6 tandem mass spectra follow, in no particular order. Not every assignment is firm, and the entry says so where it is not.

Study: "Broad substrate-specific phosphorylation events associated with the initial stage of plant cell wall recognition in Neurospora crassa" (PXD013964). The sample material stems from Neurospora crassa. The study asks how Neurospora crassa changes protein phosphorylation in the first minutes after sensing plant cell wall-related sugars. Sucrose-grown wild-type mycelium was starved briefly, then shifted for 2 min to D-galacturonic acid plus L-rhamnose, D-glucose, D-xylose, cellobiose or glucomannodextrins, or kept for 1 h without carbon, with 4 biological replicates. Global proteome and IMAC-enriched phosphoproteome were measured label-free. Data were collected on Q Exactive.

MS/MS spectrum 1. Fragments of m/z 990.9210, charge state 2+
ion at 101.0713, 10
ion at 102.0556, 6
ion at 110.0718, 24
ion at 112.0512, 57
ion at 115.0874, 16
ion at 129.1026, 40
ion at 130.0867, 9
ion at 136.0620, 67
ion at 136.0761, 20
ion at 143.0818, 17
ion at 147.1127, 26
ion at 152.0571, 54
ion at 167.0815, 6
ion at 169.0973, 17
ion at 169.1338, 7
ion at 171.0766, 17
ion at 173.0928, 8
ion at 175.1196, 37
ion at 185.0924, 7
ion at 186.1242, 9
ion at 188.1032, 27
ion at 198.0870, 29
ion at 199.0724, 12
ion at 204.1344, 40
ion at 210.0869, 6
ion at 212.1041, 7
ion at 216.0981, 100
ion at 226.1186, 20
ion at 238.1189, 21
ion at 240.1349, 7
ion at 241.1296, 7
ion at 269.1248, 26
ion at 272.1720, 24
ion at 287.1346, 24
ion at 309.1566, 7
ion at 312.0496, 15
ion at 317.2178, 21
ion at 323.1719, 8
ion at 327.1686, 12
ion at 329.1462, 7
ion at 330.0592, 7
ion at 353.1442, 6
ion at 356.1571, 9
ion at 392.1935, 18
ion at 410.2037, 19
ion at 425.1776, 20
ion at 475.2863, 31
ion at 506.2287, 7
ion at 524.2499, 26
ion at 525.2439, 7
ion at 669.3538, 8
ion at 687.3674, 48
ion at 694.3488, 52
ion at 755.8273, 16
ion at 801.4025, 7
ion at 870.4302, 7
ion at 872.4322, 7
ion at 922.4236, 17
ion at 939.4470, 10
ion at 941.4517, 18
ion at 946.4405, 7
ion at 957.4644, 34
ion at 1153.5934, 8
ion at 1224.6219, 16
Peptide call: unassigned

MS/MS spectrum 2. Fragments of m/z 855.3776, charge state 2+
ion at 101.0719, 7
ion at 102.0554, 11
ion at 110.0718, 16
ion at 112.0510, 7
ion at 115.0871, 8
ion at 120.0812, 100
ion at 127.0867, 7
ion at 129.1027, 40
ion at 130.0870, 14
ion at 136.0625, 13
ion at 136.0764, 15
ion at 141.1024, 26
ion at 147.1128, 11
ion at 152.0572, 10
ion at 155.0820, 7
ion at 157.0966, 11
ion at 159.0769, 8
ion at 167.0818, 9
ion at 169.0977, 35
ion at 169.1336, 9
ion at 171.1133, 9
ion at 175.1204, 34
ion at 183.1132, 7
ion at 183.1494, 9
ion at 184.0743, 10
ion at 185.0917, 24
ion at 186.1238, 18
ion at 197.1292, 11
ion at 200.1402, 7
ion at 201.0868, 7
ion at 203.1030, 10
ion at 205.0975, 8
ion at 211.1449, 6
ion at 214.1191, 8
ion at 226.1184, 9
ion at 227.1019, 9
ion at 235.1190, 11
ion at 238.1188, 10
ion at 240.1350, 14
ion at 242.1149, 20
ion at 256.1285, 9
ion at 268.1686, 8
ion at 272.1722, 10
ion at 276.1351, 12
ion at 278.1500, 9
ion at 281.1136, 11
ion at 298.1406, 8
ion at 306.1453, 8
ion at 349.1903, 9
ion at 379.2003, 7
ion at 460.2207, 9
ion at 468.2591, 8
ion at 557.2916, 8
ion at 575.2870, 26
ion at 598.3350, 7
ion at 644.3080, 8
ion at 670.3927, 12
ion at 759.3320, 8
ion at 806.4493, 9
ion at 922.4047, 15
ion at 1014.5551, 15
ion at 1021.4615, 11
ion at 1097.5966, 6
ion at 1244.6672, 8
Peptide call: TTGFALVYDS[Phospho]PEAMK (confidence 99%)
Share of listed intensity explained: 44%
Labelled peaks:
ion at 101.0719, 7 <unknown>
ion at 102.0554, 11 <immonium E>
ion at 110.0718, 16 <unknown>
ion at 112.0510, 7 <unknown>
ion at 115.0871, 8 <unknown>
ion at 120.0812, 100 <immonium F>
ion at 127.0867, 7 <unknown>
ion at 129.1027, 40 <y1-H2O>
ion at 130.0870, 14 <y1-NH3>
ion at 136.0625, 13 <unknown>
ion at 136.0764, 15 <immonium Y>
ion at 141.1024, 26 <unknown>
ion at 147.1128, 11 <y1>
ion at 152.0572, 10 <unknown>
ion at 155.0820, 7 <unknown>
ion at 157.0966, 11 <unknown>
ion at 159.0769, 8 <unknown>
ion at 167.0818, 9 <unknown>
ion at 169.0977, 35 <unknown>
ion at 169.1336, 9 <unknown>
ion at 171.1133, 9 <unknown>
ion at 175.1204, 34 <unknown>
ion at 183.1132, 7 <unknown>
ion at 183.1494, 9 <unknown>
ion at 184.0743, 10 <unknown>
ion at 185.0917, 24 <b2-H2O>
ion at 186.1238, 18 <unknown>
ion at 197.1292, 11 <unknown>
ion at 200.1402, 7 <unknown>
ion at 201.0868, 7 <unknown>
ion at 203.1030, 10 <b2>
ion at 205.0975, 8 <unknown>
ion at 211.1449, 6 <unknown>
ion at 214.1191, 8 <unknown>
ion at 226.1184, 9 <unknown>
ion at 227.1019, 9 <unknown>
ion at 235.1190, 11 <unknown>
ion at 238.1188, 10 <unknown>
ion at 240.1350, 14 <unknown>
ion at 242.1149, 20 <b3-H2O>
ion at 256.1285, 9 <unknown>
ion at 268.1686, 8 <unknown>
ion at 272.1722, 10 <unknown>
ion at 276.1351, 12 <GFA internal>
ion at 278.1500, 9 <y2>
ion at 281.1136, 11 <unknown>
ion at 298.1406, 8 <PEA internal>
ion at 306.1453, 8 <TGF internal>
ion at 349.1903, 9 <y3>
ion at 379.2003, 7 <unknown>
ion at 460.2207, 9 <b5-H2O>
ion at 468.2591, 8 <unknown>
ion at 557.2916, 8 <unknown>
ion at 575.2870, 26 <y5>
ion at 598.3350, 7 <unknown>
ion at 644.3080, 8 <y6-H3PO4>
ion at 670.3927, 12 <unknown>
ion at 759.3320, 8 <y7-H3PO4>
ion at 806.4493, 9 <unknown>
ion at 922.4047, 15 <y8-H3PO4>
ion at 1014.5551, 15 <unknown>
ion at 1021.4615, 11 <y9-H3PO4>
ion at 1097.5966, 6 <unknown>
ion at 1244.6672, 8 <unknown>

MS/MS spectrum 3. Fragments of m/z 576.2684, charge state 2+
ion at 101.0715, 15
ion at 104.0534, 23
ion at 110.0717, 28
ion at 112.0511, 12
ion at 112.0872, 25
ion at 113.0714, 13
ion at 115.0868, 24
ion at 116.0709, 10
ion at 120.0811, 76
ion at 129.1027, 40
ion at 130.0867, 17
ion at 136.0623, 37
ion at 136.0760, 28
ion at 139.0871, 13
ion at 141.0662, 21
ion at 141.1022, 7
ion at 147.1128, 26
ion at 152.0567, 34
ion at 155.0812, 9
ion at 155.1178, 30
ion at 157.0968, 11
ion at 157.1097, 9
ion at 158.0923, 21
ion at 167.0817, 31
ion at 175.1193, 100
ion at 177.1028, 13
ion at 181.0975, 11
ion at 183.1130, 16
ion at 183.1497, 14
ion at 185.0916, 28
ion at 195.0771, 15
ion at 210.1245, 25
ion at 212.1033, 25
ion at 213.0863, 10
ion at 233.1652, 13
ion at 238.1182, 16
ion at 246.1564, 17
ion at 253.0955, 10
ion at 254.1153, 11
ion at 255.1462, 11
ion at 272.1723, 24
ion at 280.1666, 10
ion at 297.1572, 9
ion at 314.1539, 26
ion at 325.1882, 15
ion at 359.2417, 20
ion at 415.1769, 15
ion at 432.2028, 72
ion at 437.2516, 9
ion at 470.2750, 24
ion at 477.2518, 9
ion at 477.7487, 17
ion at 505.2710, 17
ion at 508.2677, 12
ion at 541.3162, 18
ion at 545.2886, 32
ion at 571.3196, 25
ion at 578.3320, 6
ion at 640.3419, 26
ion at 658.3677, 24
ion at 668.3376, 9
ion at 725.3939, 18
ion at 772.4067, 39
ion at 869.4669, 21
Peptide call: TT[Phospho]PNLLPC[Carbamidomethyl]R (confidence 80%); else T[Phospho]TPNLLPC[Carbamidomethyl]R (confidence 20%)
Labelled peaks under the best match:
ion at 101.0715, 15 <unknown>
ion at 104.0534, 23 <unknown>
ion at 110.0717, 28 <unknown>
ion at 112.0511, 12 <unknown>
ion at 112.0872, 25 <immonium R-NH3>
ion at 113.0714, 13 <unknown>
ion at 115.0868, 24 <unknown>
ion at 116.0709, 10 <unknown>
ion at 120.0811, 76 <unknown>
ion at 129.1027, 40 <unknown>
ion at 130.0867, 17 <unknown>
ion at 136.0623, 37 <unknown>
ion at 136.0760, 28 <unknown>
ion at 139.0871, 13 <unknown>
ion at 141.0662, 21 <unknown>
ion at 141.1022, 7 <unknown>
ion at 147.1128, 26 <unknown>
ion at 152.0567, 34 <unknown>
ion at 155.0812, 9 <unknown>
ion at 155.1178, 30 <unknown>
ion at 157.0968, 11 <unknown>
ion at 157.1097, 9 <y1-H2O>
ion at 158.0923, 21 <y1-NH3>
ion at 167.0817, 31 <unknown>
ion at 175.1193, 100 <y1>
ion at 177.1028, 13 <unknown>
ion at 181.0975, 11 <unknown>
ion at 183.1130, 16 <unknown>
ion at 183.1497, 14 <unknown>
ion at 185.0916, 28 <b2-H3PO4>
ion at 195.0771, 15 <unknown>
ion at 210.1245, 25 <unknown>
ion at 212.1033, 25 <unknown>
ion at 213.0863, 10 <unknown>
ion at 233.1652, 13 <unknown>
ion at 238.1182, 16 <unknown>
ion at 246.1564, 17 <unknown>
ion at 253.0955, 10 <unknown>
ion at 254.1153, 11 <unknown>
ion at 255.1462, 11 <unknown>
ion at 272.1723, 24 <unknown>
ion at 280.1666, 10 <unknown>
ion at 297.1572, 9 <unknown>
ion at 314.1539, 26 <unknown>
ion at 325.1882, 15 <PNL internal>
ion at 359.2417, 20 <unknown>
ion at 415.1769, 15 <y3-NH3>
ion at 432.2028, 72 <y3>
ion at 437.2516, 9 <unknown>
ion at 470.2750, 24 <unknown>
ion at 477.2518, 9 <unknown>
ion at 477.7487, 17 <unknown>
ion at 505.2710, 17 <unknown>
ion at 508.2677, 12 <unknown>
ion at 541.3162, 18 <unknown>
ion at 545.2886, 32 <y4>
ion at 571.3196, 25 <unknown>
ion at 578.3320, 6 <unknown>
ion at 640.3419, 26 <unknown>
ion at 658.3677, 24 <y5>
ion at 668.3376, 9 <unknown>
ion at 725.3939, 18 <unknown>
ion at 772.4067, 39 <y6>
ion at 869.4669, 21 <y7>

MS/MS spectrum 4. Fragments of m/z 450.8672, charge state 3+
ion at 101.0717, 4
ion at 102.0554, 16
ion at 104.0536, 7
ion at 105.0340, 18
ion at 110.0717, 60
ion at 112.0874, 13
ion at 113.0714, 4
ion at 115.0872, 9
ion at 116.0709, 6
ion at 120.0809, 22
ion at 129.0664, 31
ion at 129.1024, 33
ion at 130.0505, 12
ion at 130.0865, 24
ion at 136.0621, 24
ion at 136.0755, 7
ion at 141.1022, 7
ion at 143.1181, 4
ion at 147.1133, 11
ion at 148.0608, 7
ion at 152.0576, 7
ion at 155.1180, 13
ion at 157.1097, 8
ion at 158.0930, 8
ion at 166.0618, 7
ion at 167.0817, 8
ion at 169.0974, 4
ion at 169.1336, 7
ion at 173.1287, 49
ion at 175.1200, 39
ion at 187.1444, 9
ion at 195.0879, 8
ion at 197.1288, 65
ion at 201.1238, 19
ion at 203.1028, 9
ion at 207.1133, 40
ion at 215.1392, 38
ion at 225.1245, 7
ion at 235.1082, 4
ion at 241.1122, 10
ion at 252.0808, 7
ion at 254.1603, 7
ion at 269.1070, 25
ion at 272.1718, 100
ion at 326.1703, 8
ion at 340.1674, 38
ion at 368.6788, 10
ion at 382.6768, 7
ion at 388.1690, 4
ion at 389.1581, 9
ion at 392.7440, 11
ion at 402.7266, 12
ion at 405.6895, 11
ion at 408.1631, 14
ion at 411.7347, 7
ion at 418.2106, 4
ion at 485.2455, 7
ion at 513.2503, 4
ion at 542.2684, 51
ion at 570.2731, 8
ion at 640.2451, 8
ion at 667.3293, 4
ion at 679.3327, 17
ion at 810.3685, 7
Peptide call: EITVMHGSGS[Phospho]PR (confidence 65%); else EITVMHGS[Phospho]GSPR (confidence 30%)
Labelled peaks under the best match:
ion at 101.0717, 4 <unknown>
ion at 102.0554, 16 <a1>
ion at 104.0536, 7 <immonium M>
ion at 105.0340, 18 <unknown>
ion at 110.0717, 60 <immonium H>
ion at 112.0874, 13 <immonium R-NH3>
ion at 113.0714, 4 <unknown>
ion at 115.0872, 9 <unknown>
ion at 116.0709, 6 <unknown>
ion at 120.0809, 22 <unknown>
ion at 129.0664, 31 <unknown>
ion at 129.1024, 33 <unknown>
ion at 130.0505, 12 <unknown>
ion at 130.0865, 24 <unknown>
ion at 136.0621, 24 <unknown>
ion at 136.0755, 7 <unknown>
ion at 141.1022, 7 <unknown>
ion at 143.1181, 4 <unknown>
ion at 147.1133, 11 <unknown>
ion at 148.0608, 7 <unknown>
ion at 152.0576, 7 <unknown>
ion at 155.1180, 13 <unknown>
ion at 157.1097, 8 <y1-H2O>
ion at 158.0930, 8 <y1-NH3>
ion at 166.0618, 7 <unknown>
ion at 167.0817, 8 <unknown>
ion at 169.0974, 4 <unknown>
ion at 169.1336, 7 <unknown>
ion at 173.1287, 49 <TV-CO internal>
ion at 175.1200, 39 <y1>
ion at 187.1444, 9 <unknown>
ion at 195.0879, 8 <HG internal>
ion at 197.1288, 65 <unknown>
ion at 201.1238, 19 <TV internal>
ion at 203.1028, 9 <unknown>
ion at 207.1133, 40 <unknown>
ion at 215.1392, 38 <a2>
ion at 225.1245, 7 <b2-H2O>
ion at 235.1082, 4 <unknown>
ion at 241.1122, 10 <MH-CO internal>
ion at 252.0808, 7 <unknown>
ion at 254.1603, 7 <y2-H2O>
ion at 269.1070, 25 <MH internal>
ion at 272.1718, 100 <y2>
ion at 326.1703, 8 <b3-H2O>
ion at 340.1674, 38 <y7-H3PO4++>
ion at 368.6788, 10 <unknown>
ion at 382.6768, 7 <unknown>
ion at 388.1690, 4 <unknown>
ion at 389.1581, 9 <y7++>
ion at 392.7440, 11 <unknown>
ion at 402.7266, 12 <unknown>
ion at 405.6895, 11 <y8-H3PO4++>
ion at 408.1631, 14 <unknown>
ion at 411.7347, 7 <unknown>
ion at 418.2106, 4 <parent-H3PO4+++>
ion at 485.2455, 7 <y5-H3PO4>
ion at 513.2503, 4 <unknown>
ion at 542.2684, 51 <y6-H3PO4>
ion at 570.2731, 8 <unknown>
ion at 640.2451, 8 <y6>
ion at 667.3293, 4 <unknown>
ion at 679.3327, 17 <y7-H3PO4>
ion at 810.3685, 7 <y8-H3PO4>

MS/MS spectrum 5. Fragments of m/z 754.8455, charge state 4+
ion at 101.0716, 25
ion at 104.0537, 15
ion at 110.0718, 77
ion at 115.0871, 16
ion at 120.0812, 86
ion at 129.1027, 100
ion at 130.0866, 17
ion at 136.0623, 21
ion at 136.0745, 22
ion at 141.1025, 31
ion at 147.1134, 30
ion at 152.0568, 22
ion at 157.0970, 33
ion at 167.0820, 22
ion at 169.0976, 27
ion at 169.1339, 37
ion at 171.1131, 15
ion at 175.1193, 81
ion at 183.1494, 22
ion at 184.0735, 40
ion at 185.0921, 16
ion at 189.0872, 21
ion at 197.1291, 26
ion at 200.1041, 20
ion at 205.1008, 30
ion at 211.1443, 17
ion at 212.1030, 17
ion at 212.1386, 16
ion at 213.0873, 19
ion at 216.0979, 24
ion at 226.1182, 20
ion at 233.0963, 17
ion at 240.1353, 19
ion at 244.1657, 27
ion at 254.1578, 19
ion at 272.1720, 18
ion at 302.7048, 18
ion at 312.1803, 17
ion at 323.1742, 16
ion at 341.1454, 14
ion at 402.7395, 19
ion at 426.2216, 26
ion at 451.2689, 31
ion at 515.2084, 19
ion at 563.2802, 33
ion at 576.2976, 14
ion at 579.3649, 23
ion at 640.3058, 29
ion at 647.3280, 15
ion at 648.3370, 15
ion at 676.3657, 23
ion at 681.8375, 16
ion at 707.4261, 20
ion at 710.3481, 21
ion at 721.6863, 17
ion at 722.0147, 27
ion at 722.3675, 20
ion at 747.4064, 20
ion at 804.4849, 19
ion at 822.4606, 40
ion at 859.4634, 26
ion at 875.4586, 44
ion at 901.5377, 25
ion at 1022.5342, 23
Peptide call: unidentified

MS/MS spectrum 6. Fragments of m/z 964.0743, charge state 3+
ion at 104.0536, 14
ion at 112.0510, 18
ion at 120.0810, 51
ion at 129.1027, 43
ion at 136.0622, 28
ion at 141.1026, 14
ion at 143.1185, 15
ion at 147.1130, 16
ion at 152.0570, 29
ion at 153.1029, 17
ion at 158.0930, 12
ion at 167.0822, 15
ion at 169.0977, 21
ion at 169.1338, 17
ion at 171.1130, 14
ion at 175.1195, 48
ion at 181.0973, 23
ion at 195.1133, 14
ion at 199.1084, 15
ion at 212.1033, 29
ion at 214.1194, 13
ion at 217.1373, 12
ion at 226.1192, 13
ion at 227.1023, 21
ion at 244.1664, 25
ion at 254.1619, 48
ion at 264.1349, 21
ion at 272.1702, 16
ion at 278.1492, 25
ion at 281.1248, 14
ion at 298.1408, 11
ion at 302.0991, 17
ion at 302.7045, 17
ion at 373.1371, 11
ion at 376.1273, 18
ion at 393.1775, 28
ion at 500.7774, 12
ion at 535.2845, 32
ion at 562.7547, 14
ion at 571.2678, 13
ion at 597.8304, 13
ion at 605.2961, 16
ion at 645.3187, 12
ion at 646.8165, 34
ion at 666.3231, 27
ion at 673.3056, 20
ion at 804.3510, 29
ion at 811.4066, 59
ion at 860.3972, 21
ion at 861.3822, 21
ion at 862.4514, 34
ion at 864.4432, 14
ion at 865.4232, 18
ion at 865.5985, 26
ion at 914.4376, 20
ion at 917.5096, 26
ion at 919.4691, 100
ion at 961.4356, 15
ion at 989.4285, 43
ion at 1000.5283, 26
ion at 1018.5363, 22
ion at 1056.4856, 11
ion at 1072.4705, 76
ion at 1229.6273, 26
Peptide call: RPSGGSMMGQT[Phospho]PPES[Phospho]PNVGPVMGTTTR isolated at M+1 (confidence 99%)
Share of listed intensity explained: 52%
Labelled peaks:
ion at 104.0536, 14 <immonium M>
ion at 112.0510, 18 <unknown>
ion at 120.0810, 51 <unknown>
ion at 129.1027, 43 <unknown>
ion at 136.0622, 28 <unknown>
ion at 141.1026, 14 <unknown>
ion at 143.1185, 15 <unknown>
ion at 147.1130, 16 <unknown>
ion at 152.0570, 29 <unknown>
ion at 153.1029, 17 <unknown>
ion at 158.0930, 12 <y1-NH3>
ion at 167.0822, 15 <unknown>
ion at 169.0977, 21 <unknown>
ion at 169.1338, 17 <unknown>
ion at 171.1130, 14 <unknown>
ion at 175.1195, 48 <y1>
ion at 181.0973, 23 <unknown>
ion at 195.1133, 14 <PP internal>
ion at 199.1084, 15 <PE-CO internal>
ion at 212.1033, 29 <PN internal>
ion at 214.1194, 13 <NV internal>
ion at 217.1373, 12 <unknown>
ion at 226.1192, 13 <unknown>
ion at 227.1023, 21 <PE internal>
ion at 244.1664, 25 <unknown>
ion at 254.1619, 48 <b2>
ion at 264.1349, 21 <unknown>
ion at 272.1702, 16 <unknown>
ion at 278.1492, 25 <unknown>
ion at 281.1248, 14 <unknown>
ion at 298.1408, 11 <unknown>
ion at 302.0991, 17 <unknown>
ion at 302.7045, 17 <unknown>
ion at 373.1371, 11 <unknown>
ion at 376.1273, 18 <T[Phospho]PP internal>
ion at 393.1775, 28 <unknown>
ion at 500.7774, 12 <unknown>
ion at 535.2845, 32 <y5>
ion at 562.7547, 14 <unknown>
ion at 571.2678, 13 <unknown>
ion at 597.8304, 13 <unknown>
ion at 605.2961, 16 <unknown>
ion at 645.3187, 12 <a7>
ion at 646.8165, 34 <unknown>
ion at 666.3231, 27 <y6>
ion at 673.3056, 20 <b7>
ion at 804.3510, 29 <b8>
ion at 811.4066, 59 <y16-H3PO4++>
ion at 860.3972, 21 <y16++>
ion at 861.3822, 21 <b9>
ion at 862.4514, 34 <y8>
ion at 864.4432, 14 <unknown>
ion at 865.4232, 18 <unknown>
ion at 865.5985, 26 <unknown>
ion at 914.4376, 20 <unknown>
ion at 917.5096, 26 <unknown>
ion at 919.4691, 100 <y9>
ion at 961.4356, 15 <a10>
ion at 989.4285, 43 <b10>
ion at 1000.5283, 26 <y10-H2O>
ion at 1018.5363, 22 <y10>
ion at 1056.4856, 11 <unknown>
ion at 1072.4705, 76 <b11-H3PO4>
ion at 1229.6273, 26 <y12>